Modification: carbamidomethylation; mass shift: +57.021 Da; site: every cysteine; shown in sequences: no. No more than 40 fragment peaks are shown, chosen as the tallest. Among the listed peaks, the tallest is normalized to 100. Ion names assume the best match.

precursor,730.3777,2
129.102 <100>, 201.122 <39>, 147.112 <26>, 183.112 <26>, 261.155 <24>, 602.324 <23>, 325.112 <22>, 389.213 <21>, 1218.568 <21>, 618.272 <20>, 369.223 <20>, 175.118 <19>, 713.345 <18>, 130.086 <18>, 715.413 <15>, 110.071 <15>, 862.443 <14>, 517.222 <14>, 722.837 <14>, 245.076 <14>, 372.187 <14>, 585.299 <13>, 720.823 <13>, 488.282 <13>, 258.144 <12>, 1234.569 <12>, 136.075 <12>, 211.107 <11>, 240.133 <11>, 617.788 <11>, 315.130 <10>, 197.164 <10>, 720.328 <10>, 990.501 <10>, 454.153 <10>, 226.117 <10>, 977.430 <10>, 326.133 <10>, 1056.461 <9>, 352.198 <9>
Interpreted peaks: 175.12 -> y1 +R | 369.22 -> y3 +PP | 585.30 -> y5 +SE | 977.43 -> y8 +YND | 1218.57 -> y11 +AGL | 352.20 -> y3-NH3 | 136.08 -> imm(Y)
Candidate sequences:
1) KIAGLYNDSEPPR 0.90
Chemical formula: C64H102N18O21; Calculated monoisotopic mass: 1458.7467 Da; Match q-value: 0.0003; Organism: Homo sapiens; Measured neutral mass: 1458.741 Da

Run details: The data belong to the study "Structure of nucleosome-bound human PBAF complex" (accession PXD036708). Species sampled: Homo sapiens. PBAF (expressed in Expi293F cells) mixed 1:1 with acetylated nucleosome plus ADP-BeF3, cross-linked with DSS, acetone precipitated, reduced, alkylated, trypsin digested, C18 desalted; EASY-nLC, Q Exactive DDA, pLink2 analysis. Sample details: strain: Expi293F; material: purified recombinant PBAF complex bound to acetylated nucleosome; treatment: DSS cross-linking with ADP-BeF3. Proteolytic enzyme: trypsin. Acquisition: HCD on Q Exactive.